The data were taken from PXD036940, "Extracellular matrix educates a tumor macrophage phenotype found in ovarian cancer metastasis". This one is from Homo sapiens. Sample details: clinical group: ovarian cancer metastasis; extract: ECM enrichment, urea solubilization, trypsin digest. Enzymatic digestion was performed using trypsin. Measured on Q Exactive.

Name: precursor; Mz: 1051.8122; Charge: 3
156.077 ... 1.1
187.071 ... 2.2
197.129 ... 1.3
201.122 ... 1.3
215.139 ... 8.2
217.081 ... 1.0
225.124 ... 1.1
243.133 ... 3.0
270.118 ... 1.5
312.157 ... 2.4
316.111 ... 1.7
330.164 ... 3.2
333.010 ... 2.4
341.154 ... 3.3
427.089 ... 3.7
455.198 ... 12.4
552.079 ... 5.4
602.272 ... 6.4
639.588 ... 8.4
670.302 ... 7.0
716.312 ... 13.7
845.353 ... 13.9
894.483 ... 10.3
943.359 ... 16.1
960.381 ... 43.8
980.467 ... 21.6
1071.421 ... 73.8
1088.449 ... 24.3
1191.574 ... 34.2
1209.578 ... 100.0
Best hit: EIGEATEHLTQLEADLTDVQDENFNANH
Assignment confidence: fairly confident
Formula: C132H201N37O53
Calculated mass: 3152.4170 Da
Matched intensity: 91%
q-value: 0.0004
From protein: Laminin subunit beta-2 (LAMB2, P55268)
Location: 1268-1295
Neutral mass: 3152.415 Da
Peptide ends: one end was not made by the enzyme
Residues whose order the peaks leave open: E1-I2, G3-L9, T10-Q11, L12-V19
Identified fragments:
* 156.08 = y1
* 187.07 = GE internal
* 215.14 = a2
* 217.08 = TD internal
* 225.12 = b2-H2O
* 243.13 = b2
* 270.12 = y2
* 312.16 = DLT-H2O internal
* 316.11 = EAD internal
* 330.16 = DLT internal
* 341.15 = y3
* 455.20 = y4
* 602.27 = y5
* 716.31 = y6
* 845.35 = y7
* 943.36 = y8-NH3
* 960.38 = y8
* 980.47 = b9
* 1071.42 = y9-NH3
* 1088.45 = y9
* 1191.57 = b11-H2O
* 1209.58 = b11